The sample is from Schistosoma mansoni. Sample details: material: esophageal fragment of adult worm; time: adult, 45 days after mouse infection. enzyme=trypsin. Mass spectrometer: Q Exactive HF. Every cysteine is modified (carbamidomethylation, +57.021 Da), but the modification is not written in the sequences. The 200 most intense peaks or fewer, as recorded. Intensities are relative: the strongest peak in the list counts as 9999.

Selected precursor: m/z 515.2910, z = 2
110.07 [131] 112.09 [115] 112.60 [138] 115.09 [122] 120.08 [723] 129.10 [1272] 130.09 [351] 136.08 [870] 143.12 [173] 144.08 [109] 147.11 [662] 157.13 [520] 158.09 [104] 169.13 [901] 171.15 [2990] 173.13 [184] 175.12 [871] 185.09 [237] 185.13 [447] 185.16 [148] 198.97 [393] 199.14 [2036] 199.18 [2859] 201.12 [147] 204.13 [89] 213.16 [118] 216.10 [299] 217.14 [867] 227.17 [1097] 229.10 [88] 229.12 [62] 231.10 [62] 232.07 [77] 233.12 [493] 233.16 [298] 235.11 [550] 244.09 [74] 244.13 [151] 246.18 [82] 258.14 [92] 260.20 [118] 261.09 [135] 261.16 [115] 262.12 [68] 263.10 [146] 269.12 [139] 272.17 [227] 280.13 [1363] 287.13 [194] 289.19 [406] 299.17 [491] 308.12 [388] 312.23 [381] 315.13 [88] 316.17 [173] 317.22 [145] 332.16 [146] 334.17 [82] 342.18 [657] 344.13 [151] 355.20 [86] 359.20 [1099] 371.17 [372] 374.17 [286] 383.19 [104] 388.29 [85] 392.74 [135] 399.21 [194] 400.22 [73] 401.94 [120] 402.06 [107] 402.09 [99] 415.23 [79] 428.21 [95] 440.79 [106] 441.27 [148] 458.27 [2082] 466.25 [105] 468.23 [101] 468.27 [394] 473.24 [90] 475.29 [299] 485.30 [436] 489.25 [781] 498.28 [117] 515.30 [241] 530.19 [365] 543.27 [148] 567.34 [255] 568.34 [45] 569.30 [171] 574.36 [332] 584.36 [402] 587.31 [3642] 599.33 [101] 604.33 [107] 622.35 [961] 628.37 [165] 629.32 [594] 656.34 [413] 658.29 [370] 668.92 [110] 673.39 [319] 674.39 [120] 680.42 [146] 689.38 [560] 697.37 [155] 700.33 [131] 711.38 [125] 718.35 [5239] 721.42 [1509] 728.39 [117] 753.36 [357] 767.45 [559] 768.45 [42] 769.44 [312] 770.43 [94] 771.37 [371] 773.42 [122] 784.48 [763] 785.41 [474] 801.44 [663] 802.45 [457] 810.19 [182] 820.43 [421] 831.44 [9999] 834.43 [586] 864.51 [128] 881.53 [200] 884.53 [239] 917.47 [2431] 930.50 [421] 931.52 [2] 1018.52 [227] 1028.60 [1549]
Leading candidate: VVLMEVPSR
Est. probability: 99%
Next best: none
Monoisotopic mass: 1028.5689 Da; Error: -1.4 ppm; Share of listed intensity explained: 43%; Cleavages seen: 7 of 8; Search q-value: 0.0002; Source protein: Eukaryotic translation initiation factor 3 subunit B (A0A3Q0KGE3); Species: Schistosoma mansoni; Measured neutral mass: 1028.567 Da; Order not fixed by the main ion series: P7-S8
Peaks accounted for: 175.12 = y1 | 359.20 = y3 | 458.27 = y4 | 587.31 = y5 | 718.35 = y6 | 831.44 = y7 | 930.50 = y8 | 199.14 = b2 | 312.23 = b3 | 158.09 = y1-NH3 | 342.18 = y3-NH3 | 569.30 = y5-H2O | 171.15 = a2 | 185.09 = int(PS) | 185.16 = int(VL-CO) | 201.12 = int(EV-CO) | 213.16 = int(VL) | 229.12 = int(EV) | 261.09 = int(ME) | 374.17 = int(LME) | 473.24 = int(VLME) | 112.09 = R-NH3 immonium | 931.52 = y8 13C
Probably co-isolated: ILIANTPMDADKIK, charge 3, m/z 514.96; its peaks: 147.11 = y1 | 227.17 = b2 | 260.20 = y2 | 388.29 = y3 | 574.36 = y5 | 689.38 = y6 | 820.43 = y7 | 917.47 = y8 | 1018.52 = y9